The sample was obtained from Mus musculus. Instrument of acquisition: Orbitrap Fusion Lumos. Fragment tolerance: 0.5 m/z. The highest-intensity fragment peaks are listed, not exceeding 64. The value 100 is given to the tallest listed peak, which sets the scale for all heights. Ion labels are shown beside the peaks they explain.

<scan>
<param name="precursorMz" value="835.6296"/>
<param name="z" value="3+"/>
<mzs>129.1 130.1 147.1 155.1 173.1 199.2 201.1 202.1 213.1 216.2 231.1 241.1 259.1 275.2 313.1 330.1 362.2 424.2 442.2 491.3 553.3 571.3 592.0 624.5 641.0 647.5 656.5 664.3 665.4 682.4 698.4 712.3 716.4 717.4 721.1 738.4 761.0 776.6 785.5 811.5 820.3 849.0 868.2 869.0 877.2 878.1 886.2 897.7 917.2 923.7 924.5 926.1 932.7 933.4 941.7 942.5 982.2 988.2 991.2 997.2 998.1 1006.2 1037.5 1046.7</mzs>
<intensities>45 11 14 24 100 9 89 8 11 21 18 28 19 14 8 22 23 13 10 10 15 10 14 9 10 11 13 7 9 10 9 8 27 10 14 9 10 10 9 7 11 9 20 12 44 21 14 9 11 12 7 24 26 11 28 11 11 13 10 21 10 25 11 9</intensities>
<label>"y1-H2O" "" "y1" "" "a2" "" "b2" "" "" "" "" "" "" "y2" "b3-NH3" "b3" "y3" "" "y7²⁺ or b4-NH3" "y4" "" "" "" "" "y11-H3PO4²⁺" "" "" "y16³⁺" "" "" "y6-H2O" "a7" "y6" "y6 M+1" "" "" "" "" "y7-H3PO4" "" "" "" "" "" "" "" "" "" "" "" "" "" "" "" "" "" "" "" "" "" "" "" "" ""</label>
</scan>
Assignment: AEEEGGS[Phospho]EEEGS[Phospho]DRS[Phospho]PQESKK
Reliability: good, 95%
Mods: phosphorylation on S7, phosphorylation on S12 and phosphorylation on S15; Molecular formula: C88H144N27O52P3; Monoisotopic mass: 2503.8666 Da; Error: +0.1 ppm; Explained intensity: 38%; Source protein: Neurofilament medium polypeptide (Nefm, P08553); Taxon: Mus musculus; Neutral mass: 2503.867 Da; Residues whose order the peaks leave open: A1-E2, E4-G5, G6-S15, P16-Q17